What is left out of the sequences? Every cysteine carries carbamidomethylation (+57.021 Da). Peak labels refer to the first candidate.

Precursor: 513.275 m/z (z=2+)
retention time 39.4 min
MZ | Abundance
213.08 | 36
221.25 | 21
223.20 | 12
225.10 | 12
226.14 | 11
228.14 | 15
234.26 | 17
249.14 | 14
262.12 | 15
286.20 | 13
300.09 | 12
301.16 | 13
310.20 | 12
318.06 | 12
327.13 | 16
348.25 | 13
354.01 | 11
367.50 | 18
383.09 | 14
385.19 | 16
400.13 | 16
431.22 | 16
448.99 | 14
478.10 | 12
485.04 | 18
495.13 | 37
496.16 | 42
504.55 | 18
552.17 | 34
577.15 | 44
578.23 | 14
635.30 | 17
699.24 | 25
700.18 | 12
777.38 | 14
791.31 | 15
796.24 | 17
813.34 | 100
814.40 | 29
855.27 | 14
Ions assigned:
348.25	y3 +NSK
495.13	y4 +F
552.17	y5 +G
699.24	y6 +F
813.34	y7 +N
213.08	b2 +VI
327.13	b3 +N
310.20	b3-NH3
700.18	y6+i
814.40	y7+i
Candidates, best first:
1) VINFGFNSK - 99%
Mods: none
Chemical formula: C48H72N12O13
Share of listed intensity explained: 39%
Bond coverage: 5 of 8
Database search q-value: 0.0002
Protein match: 3-oxo-glucose-6-phosphate:glutamate aminotransferase (ntdA, O07566)
Protein's organism: Bacillus subtilis
Precursor neutral mass: 1024.535 Da
Order not fixed by the main ion series: V1-I2, N7-K9

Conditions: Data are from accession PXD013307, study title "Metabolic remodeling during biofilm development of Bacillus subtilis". In terms of species, the sample is from Bacillus subtilis subsp. subtilis NCIB 3610 = ATCC 6051 = DSM 10. Recorded for this sample: strain: NCIB 3610; material: pellicle biofilm cells; time: 32 h. The proteins were cleaved with trypsin. Frag. method: HCD. Fragment tolerance: 0.5 m/z.